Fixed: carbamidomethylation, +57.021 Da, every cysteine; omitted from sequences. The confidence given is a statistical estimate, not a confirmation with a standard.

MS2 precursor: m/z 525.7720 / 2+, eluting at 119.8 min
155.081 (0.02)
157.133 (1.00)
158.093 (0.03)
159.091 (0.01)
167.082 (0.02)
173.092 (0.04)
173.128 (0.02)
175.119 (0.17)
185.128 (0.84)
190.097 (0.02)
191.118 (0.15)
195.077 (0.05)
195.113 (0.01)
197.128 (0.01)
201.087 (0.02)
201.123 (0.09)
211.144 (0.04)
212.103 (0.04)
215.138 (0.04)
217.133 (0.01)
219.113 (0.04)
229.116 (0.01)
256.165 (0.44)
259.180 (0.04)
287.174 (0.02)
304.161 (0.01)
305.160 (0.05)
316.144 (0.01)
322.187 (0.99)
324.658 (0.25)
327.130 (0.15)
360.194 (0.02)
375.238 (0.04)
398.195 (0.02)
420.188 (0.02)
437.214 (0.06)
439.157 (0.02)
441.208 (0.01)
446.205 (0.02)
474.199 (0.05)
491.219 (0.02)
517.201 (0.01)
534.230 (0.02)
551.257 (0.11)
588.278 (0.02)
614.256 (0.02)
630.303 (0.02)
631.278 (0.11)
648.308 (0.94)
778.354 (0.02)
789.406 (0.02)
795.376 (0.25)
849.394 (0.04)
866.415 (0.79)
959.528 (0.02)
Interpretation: AIAFPNDFR (firm, 99%)
Mods: none
Error: +0.0 ppm
Backbone bonds with an ion: 7 of 8
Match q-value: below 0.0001
Protein match: Lysine--tRNA ligase (lysS, Q9HXU0)
Protein's organism: Pseudomonas aeruginosa
Marked peaks:
175.12  y1
322.19  y2
437.21  y3
551.26  y4
648.31  y5
324.66  y5 2+
795.38  y6
398.20  y6 2+
866.42  y7
185.13  b2
256.17  b3
158.09  y1-NH3
305.16  y2-NH3
420.19  y3-NH3
534.23  y4-NH3
630.30  y5-H2O
631.28  y5-NH3
316.14  y5-NH3 2+
778.35  y6-NH3
849.39  y7-NH3
157.13  a2
191.12  internal-AF-CO
212.10  internal-PN
219.11  internal-AF
327.13  internal-PND
474.20  internal-FPND

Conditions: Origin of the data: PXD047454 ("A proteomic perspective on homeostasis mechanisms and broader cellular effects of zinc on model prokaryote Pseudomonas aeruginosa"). Taxonomy: Pseudomonas aeruginosa PAO1. The sample: material: cells; medium: M9 minimal medium; time: 16 h (mid-log phase). Enzymatic digestion was performed using trypsin. Spectra from Q Exactive.